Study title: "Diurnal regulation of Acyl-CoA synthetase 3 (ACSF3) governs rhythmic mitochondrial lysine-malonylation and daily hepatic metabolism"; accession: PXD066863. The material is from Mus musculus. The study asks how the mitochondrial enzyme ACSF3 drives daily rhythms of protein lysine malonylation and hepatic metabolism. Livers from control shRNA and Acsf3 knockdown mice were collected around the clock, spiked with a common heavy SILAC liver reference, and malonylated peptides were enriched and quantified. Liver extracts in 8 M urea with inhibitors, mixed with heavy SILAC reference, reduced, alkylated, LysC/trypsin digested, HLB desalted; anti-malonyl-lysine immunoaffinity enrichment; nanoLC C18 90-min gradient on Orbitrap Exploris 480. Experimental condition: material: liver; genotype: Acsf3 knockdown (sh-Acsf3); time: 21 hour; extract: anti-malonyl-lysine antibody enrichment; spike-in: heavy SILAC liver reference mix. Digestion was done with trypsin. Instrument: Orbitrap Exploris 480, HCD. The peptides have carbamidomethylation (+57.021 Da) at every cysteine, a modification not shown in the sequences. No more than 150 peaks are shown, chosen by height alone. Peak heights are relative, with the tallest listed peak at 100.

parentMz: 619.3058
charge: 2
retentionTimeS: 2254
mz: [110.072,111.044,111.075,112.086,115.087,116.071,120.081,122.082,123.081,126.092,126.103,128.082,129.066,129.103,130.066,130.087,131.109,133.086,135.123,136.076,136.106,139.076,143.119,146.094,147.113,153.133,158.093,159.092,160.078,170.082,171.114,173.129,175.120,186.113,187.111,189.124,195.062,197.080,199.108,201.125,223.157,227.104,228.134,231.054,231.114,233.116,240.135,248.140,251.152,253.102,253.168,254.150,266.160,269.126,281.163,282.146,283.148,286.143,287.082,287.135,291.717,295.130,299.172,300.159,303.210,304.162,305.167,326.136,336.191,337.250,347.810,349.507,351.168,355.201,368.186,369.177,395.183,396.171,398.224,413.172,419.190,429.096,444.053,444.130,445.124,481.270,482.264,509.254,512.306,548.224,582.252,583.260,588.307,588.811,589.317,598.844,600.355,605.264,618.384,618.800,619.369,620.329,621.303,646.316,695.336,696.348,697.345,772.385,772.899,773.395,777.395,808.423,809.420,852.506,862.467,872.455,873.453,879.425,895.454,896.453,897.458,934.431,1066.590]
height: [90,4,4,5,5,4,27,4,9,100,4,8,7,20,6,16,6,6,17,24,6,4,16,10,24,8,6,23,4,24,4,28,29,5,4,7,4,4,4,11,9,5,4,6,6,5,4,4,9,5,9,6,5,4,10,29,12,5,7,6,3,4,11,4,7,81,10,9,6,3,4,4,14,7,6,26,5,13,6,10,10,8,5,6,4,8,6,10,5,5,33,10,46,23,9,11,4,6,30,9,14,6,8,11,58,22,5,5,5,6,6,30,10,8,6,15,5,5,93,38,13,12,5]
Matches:
- QK[Malonyl]SILYDER, secure
PTMs: malonylation on K2
Molecular formula: C53H84N14O20
Calculated monoisotopic mass: 1236.5986 Da
Precursor mass error: -1.3 ppm
From protein: Proteasome subunit alpha type-2 (Psma2, P49722)
Position in protein: 52-60
Species: Mus musculus
Measured neutral mass: 1236.597 Da
Ion assignments: 112.09 [imm. R-NH3]; 136.08 [imm. Y]; 158.09 [y1-NH3+]; 175.12 [y1+]; 287.14 [y2-NH3+]; 304.16 [y2+]; 305.17 [y2+ isotope]; 326.14 [b2-NH3+]; 413.17 [b3-NH3+]; 419.19 [y3+]; 582.25 [y4+]; 583.26 [y4+ isotope]; 695.34 [y5+]; 808.42 [y6+]; 809.42 [y6+ isotope]; 895.45 [y7+]; 896.45 [y7+ isotope]; 897.46 [y7+ 2nd isotope]